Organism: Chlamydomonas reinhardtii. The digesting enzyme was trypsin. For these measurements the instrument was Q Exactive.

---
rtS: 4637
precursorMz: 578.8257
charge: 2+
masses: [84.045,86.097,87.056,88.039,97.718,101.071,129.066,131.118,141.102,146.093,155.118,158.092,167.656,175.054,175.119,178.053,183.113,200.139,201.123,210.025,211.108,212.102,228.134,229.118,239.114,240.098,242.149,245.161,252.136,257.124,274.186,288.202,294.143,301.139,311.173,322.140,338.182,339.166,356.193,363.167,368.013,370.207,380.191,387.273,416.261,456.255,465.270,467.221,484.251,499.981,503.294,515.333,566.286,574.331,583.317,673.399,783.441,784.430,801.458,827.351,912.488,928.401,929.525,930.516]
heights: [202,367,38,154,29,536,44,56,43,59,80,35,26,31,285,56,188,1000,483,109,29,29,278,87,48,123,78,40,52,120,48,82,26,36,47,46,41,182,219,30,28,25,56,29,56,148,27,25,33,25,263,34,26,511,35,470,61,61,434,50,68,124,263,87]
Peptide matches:
* NLQQVASQLR | 99%
PTMs: none; Monoisotopic mass: 1155.6360 Da; Explained intensity: 68%; Cleavages seen: 8 of 9; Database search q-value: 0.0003; Protein's organism: Chlamydomonas reinhardtii; Order taken from the database: N1-L2
Assigned peaks: [(84.045, "immonium Q-NH3"), (86.097, "immonium L/I"), (87.056, "a1"), (101.071, "immonium Q"), (158.092, "y1-NH3"), (175.119, "y1"), (200.139, "a2"), (211.108, "b2-NH3"), (228.134, "b2"), (242.149, "internal-LQ"), (257.124, "internal-QQ"), (288.202, "y2"), (338.182, "b3-H2O"), (339.166, "b3-NH3"), (356.193, "b3"), (370.207, "internal-LQQ"), (416.261, "y3"), (456.255, "y8-H2O++"), (467.221, "b4-NH3"), (484.251, "b4"), (503.294, "y4"), (574.331, "y5"), (583.317, "b5"), (673.399, "y6"), (783.441, "y7-H2O"), (784.430, "y7-NH3"), (801.458, "y7"), (912.488, "y8-NH3")]